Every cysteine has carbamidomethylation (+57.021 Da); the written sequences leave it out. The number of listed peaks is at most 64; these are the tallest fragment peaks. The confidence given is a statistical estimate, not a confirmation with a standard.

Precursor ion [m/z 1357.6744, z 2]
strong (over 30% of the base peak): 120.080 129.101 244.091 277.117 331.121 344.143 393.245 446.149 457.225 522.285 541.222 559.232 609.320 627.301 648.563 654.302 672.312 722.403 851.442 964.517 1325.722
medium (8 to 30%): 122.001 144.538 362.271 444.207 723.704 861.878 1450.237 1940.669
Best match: LSQDDLLAQFEEM(ox)TLIELSEFVK (confidence 0.90)
Mods: oxidation on M13
Precursor mass error: -2.4 ppm
Matched intensity: 75%
Backbone bonds with an ion: 9 of 22
Protein match: Large ribosomal subunit protein bL12 (rplL, P41102)
Residues: 4-26
Protein's organism: Streptomyces coelicolor
Order taken from the database: L1-D4, L7-L15, F21-K23
Peak identities:
immonium F	120.080
y(1)-H2O	129.101
int. QD	244.091
int. FE	277.117
int. SQD	331.121
int. DDL	344.143
y(3)	393.245
b(4)	444.207
int. SQDD	446.149
int. DDLL	457.225
y(4)	522.285
b(5)-H2O	541.222
b(5)	559.232
y(5)	609.320
b(6)-H2O	654.302
b(6)	672.312
y(6)	722.403
y(7)	851.442
y(8)	964.517

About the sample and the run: Species: Streptomyces coelicolor A3(2). Sample conditions: strain: A3(2); material: 70S ribosome fraction; genotype: wild type; treatment: untreated. Protein digestion was performed with trypsin. The fragmentation method was HCD, and the measurements were made on Q Exactive.